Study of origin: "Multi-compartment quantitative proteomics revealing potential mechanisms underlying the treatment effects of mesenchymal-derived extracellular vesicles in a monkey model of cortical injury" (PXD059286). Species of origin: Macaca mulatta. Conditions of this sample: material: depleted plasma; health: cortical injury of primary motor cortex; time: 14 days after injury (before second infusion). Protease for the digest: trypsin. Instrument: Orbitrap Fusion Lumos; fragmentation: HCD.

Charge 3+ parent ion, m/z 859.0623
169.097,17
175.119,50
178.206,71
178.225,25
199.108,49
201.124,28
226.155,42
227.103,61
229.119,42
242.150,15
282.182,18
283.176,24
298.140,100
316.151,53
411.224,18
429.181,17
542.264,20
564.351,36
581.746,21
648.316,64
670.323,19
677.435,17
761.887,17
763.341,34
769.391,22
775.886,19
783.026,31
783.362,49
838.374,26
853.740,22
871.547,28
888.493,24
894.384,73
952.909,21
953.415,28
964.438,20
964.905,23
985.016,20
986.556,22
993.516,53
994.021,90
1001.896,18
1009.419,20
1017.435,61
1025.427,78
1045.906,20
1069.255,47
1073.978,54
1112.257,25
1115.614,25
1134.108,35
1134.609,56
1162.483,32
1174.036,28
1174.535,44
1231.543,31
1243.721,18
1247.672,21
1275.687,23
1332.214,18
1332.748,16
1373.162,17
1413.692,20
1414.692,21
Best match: IDSLLENDRQQTHMMDVMQDR
P(correct): 99%
Modifications: none
Calculated mass: 2574.1625 Da
Cleavages seen: 13 of 20
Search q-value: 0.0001
Protein match: Clusterin (CLU, A0A5F7ZJ02)
Taxon: Macaca mulatta
Order taken from the database: N7-D8, R9-T12, V17-D20
Peak labels: y1 175.119, a2 201.124, b2 229.119, b3-H2O 298.140, b3 316.151, b4-H2O 411.224, y9^2 581.746, y5 648.316, y6 763.341, b13^2 775.886, y19^3 783.026, y19^3 M+1 783.362, y13^2 838.374, y7 894.384, y15^2 952.909, y15^2 M+1 953.415, b16^2 964.438, y16^2 1017.435, y8 1025.427, y17^2 1073.978, y9 1162.483, y19^2 1174.036, y19^2 M+1 1174.535, y20^2 1231.543, b12 1413.692, b12 M+1 1414.692